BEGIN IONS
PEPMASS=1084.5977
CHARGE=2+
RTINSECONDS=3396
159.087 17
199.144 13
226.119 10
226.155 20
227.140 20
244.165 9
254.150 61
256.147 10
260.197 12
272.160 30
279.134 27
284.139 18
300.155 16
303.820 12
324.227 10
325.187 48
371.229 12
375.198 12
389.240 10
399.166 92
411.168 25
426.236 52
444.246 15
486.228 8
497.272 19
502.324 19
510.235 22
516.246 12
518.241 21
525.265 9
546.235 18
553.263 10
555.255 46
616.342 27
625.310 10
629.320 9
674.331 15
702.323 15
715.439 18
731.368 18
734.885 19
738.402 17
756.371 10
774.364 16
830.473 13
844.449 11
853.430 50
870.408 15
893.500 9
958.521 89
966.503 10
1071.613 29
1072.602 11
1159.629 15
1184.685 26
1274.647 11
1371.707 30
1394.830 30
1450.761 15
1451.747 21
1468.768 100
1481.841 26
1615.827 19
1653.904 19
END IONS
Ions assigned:
| m/z | ion |
|---|---|
| 260.20 | y2 +LK |
| 389.24 | y3 +E |
| 502.32 | y4 +L |
| 715.44 | y6 +NV |
| 830.47 | y7 +D |
| 958.52 | y9 +GA |
| 1071.61 | y10 +I |
| 1184.69 | y11 +L |
| 1394.83 | y13 +PL |
| 1481.84 | y14 +S |
| 1653.90 | y16 +GD |
| 272.16 | b2 +(+57.02)-LT |
| 444.25 | b4 +AT |
| 774.36 | b8 |
| 371.23 | y3-H2O |
| 254.15 | b2-H2O |
| 325.19 | b3-H2O |
| 426.24 | b4-H2O |
| 497.27 | b5-H2O |
| 966.50 | b10-H2O |
| 244.17 | a2 |
| 324.23 | int(PLL) |
Candidate peptides:
1. (+57.02)-LTATAGDSPLLIGADNVLELK	moderate

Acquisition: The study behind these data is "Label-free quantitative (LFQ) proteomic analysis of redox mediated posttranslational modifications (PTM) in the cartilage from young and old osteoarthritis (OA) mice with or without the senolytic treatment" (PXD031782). In terms of species, the sample is from Mus musculus. The study asks whether intra-articular senolytic treatment (UBX0101, a p53/MDM2 interaction inhibitor) changes oxidative post-translational modifications (advanced glycation and lipoxidation end products) and protein abundance in knee joint cartilage of young and aged mice with surgically induced osteoarthritis. Young (10 week) and aged (19 month) male mice received anterior cruciate ligament transection and then vehicle or UBX0101 injections, and cartilage proteins were analysed by label-free proteomics. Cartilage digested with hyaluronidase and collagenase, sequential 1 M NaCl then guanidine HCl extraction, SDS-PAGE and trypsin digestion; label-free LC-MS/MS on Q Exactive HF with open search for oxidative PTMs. Sample details: strain: C57BL/6; material: knee joint cartilage; health: osteoarthritis (anterior cruciate ligament transection). The proteins were cleaved with trypsin. MS used: Q Exactive HF.